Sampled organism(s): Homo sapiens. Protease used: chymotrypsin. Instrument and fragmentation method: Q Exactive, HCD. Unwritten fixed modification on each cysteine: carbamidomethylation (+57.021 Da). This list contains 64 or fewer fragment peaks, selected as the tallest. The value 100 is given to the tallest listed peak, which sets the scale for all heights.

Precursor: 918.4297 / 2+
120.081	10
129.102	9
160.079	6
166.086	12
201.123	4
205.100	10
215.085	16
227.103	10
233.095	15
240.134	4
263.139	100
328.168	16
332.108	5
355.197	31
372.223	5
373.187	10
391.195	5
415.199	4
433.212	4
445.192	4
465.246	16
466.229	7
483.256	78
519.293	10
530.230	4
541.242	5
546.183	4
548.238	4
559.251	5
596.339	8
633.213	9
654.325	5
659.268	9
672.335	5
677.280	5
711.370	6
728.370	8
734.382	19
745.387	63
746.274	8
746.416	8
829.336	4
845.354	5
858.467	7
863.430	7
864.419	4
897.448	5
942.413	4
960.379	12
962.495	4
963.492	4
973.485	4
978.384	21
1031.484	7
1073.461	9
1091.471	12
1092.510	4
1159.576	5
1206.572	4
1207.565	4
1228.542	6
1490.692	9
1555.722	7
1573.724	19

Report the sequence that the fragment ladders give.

The neutral mass calculated from the precursor m/z 918.4297 and charge 2+ is 1834.845 Da.

y series, read from the C-terminus, beginning at water plus a proton (19.018):
y1 166.086: +147.068 = F
y2 263.139: +97.053 = P
y3 391.195: +128.056 = Q
y4 519.293: +128.098 = K
y6 745.387: +226.094 = a gap (could be E + P, in either order)
y7 858.467: +113.080 = L/I
y9 1159.576: +301.109 = a gap (could be D + W, in either order)
y ion 1490.692: +331.116 = an unassigned stretch
Remainder from the last y ion to MH+: 345.16 = an unassigned stretch

b-ion ladder, read starting at the N-terminus, from a single proton (1.007):
b2 233.095: +232.088 = a gap (could be M + T, in either order)
b4 433.212: +200.117 = a gap (could be L/I + S, or T + V, in either order)
b5 548.238: +115.026 = D
b6 677.280: +129.042 = E
b8 978.384: +301.104 = a gap (could be D + W, in either order)
b9 1091.471: +113.087 = L/I
b ion 1573.724: +482.253 = an unassigned stretch
From the last b ion to the whole peptide (MH+ - H2O): 244.12 = a gap (could be F + P, or L/I + M, in either order)

The complement of y 1490.692 lies 113.07 from b 233.095: L/I
The complement of y 1490.692 lies 87.04 from b 433.212: S

Result: <232.088>LSDE<301.104>L<226.094>KQPF, incomplete where a mass is shown. I and L are not distinguished.

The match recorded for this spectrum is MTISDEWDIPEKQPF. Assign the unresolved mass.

232.088 = MT (calculated 232.088)
301.104 = WD (calculated 301.106)
226.094 = PE (calculated 226.095)
The whole peptide comes to 1834.845 Da, against 1834.845 measured.

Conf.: secure, 99%
Marked peaks: 263.139 y2, 483.256 internal-PEKQ, 745.387 y6, 355.197 internal-PEK, 978.384 b8, 1573.724 b13, 215.085 b2-H2O, 328.168 b3-H2O, 233.095 b2, 960.379 b8-H2O, 166.086 y1, 1091.471 b9, 519.293 y4, 227.103 internal-PE, 120.081 Imm-F, 205.100 a2, 373.187 y3-H2O, 659.268 b6-H2O, 1073.461 b9-H2O, 1490.692 y12, 858.467 y7, 1555.722 b13-H2O, 677.280 b6, 845.354 b7-H2O, 332.108 internal-SDE, 391.195 y3, 1159.576 y9, 433.212 b4, 201.123 internal-IS, 548.238 b5, 530.230 b5-H2O, 445.192 internal-ISDE, 415.199 b4-H2O, 546.183 internal-DEWD